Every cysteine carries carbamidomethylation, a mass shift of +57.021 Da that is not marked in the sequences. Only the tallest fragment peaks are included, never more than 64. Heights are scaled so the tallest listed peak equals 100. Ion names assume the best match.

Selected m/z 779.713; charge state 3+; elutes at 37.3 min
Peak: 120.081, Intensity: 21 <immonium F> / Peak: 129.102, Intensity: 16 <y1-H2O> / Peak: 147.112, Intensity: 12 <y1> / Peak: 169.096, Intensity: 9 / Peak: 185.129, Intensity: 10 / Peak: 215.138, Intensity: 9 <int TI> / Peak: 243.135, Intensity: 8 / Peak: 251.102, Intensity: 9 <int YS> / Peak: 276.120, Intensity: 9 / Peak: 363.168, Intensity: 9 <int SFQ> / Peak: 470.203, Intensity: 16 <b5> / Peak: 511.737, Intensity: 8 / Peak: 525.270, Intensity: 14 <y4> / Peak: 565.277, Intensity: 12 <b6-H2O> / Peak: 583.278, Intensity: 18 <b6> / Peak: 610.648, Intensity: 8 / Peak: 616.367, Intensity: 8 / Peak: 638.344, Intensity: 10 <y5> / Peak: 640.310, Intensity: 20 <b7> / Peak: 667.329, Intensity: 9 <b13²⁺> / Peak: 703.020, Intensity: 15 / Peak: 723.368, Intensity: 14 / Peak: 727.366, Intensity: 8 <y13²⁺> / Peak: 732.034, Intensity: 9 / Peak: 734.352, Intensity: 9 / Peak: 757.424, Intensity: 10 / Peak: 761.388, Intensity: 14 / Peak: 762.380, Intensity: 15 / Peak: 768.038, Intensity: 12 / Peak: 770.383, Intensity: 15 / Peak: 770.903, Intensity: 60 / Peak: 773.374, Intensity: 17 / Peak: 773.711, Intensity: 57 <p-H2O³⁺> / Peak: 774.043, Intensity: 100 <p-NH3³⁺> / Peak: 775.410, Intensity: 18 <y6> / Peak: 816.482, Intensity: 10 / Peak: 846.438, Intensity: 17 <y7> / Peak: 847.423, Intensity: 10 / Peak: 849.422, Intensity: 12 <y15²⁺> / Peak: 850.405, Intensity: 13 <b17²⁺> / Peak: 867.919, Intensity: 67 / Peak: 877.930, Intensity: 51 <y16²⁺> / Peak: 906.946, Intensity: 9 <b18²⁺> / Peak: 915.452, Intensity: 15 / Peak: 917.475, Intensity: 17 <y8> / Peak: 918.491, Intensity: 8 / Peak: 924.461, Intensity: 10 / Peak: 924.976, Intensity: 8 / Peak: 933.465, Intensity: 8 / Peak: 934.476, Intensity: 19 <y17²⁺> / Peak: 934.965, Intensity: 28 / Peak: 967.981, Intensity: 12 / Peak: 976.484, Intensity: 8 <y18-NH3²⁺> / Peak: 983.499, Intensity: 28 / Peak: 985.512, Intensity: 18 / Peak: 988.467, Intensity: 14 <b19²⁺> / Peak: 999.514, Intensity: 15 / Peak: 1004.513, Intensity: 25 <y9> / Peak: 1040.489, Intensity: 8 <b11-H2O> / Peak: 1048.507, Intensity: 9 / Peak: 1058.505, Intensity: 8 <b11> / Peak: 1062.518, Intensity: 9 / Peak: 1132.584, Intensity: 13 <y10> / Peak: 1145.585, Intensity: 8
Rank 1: SGSHTIGPFSSFQSAAHIYSQK [0.99]
Modified residues: none
Formula: C104H153N29O33
Monoisotopic mass: 2336.1186 Da
Observed mass: 2336.117 Da

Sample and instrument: The sample: run type: standard. The data were collected using HCD fragmentation. No biological sample was used; the peptides were synthesised.